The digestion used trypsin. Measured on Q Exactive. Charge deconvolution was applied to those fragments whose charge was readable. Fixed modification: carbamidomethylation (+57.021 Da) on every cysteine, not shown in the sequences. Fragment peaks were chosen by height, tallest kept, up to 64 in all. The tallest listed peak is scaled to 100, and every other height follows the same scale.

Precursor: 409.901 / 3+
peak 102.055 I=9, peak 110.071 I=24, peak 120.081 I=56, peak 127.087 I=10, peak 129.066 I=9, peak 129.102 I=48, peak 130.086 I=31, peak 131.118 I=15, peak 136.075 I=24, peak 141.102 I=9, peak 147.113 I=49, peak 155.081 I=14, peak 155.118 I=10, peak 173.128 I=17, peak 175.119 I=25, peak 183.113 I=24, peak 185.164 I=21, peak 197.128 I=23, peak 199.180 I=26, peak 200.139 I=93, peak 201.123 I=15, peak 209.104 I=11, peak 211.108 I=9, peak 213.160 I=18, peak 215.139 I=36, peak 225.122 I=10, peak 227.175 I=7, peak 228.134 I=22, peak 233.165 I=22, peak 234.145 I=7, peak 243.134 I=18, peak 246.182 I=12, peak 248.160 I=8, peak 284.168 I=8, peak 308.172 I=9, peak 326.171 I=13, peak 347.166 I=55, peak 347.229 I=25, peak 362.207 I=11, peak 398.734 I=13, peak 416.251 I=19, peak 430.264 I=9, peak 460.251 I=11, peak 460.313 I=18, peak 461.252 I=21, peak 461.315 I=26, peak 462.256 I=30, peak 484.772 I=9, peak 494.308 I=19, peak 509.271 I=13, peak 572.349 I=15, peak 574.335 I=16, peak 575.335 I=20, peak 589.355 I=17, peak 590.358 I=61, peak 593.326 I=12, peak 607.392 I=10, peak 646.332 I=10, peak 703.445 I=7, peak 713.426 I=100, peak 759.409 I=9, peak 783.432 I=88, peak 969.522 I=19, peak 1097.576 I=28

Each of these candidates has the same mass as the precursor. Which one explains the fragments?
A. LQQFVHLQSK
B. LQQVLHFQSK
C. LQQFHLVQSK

It's B: LQQVLHFQSK. Number of matched b and y ions: 3 for A, 6 for B and 3 for C.

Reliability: 99%
Peak assignments:
* 110.071 = imm. H
* 120.081 = imm. F
* 129.102 = y1-H2O
* 130.086 = y1-NH3
* 147.113 = y1
* 225.122 = b2-NH3
* 234.145 = y2
* 362.207 = y3
* 484.772 = y8-H2O++
* 509.271 = y4
* 646.332 = y5
* 759.409 = y6
* 969.522 = y8-NH3
* 1097.576 = y9-NH3